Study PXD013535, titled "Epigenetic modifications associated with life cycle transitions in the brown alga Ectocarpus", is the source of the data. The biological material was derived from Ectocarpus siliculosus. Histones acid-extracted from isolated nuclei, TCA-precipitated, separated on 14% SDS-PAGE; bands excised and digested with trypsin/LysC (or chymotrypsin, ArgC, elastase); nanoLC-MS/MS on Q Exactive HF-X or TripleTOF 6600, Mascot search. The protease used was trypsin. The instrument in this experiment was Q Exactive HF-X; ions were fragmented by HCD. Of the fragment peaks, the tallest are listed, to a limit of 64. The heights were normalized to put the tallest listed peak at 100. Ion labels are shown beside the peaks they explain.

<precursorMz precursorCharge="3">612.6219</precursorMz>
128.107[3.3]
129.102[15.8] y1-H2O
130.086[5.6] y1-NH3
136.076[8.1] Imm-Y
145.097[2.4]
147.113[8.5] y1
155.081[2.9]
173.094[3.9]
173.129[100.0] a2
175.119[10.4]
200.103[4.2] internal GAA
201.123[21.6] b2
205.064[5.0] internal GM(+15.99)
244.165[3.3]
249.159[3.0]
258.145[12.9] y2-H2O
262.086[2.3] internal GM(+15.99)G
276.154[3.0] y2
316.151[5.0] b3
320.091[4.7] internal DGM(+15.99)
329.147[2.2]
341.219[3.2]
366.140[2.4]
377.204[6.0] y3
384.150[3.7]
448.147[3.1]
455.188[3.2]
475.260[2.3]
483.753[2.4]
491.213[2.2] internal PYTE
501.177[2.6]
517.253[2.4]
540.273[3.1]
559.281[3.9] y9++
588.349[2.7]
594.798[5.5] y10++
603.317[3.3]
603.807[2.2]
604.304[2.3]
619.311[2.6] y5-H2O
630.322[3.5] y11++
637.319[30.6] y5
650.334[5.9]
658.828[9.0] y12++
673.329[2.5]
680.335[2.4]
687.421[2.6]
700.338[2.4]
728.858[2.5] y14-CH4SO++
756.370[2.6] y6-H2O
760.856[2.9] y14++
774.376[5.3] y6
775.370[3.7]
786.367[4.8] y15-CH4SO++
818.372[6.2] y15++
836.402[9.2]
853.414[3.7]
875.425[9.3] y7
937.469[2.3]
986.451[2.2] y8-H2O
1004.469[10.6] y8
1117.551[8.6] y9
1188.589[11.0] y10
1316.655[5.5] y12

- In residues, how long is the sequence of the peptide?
  17 residues in total.

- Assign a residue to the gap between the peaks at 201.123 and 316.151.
  Subtraction gives 115.028, which matches the residue mass of aspartate (D) (115.027).

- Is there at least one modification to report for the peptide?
  Yes, it bears oxidation on M5.

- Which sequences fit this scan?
  SLDGM(+15.99)GAALETHPYTEK
Confidence: 99%

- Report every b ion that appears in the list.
  b2 and b3.

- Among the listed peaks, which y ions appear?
  y1, y2, y3, y5, y6, y7, y8, y9, y10, y11, y12, y14 and y15.

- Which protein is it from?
  Gamma carbonic anhydrase (Esi_0011_0163, D8LCQ8), residues 19 to 35.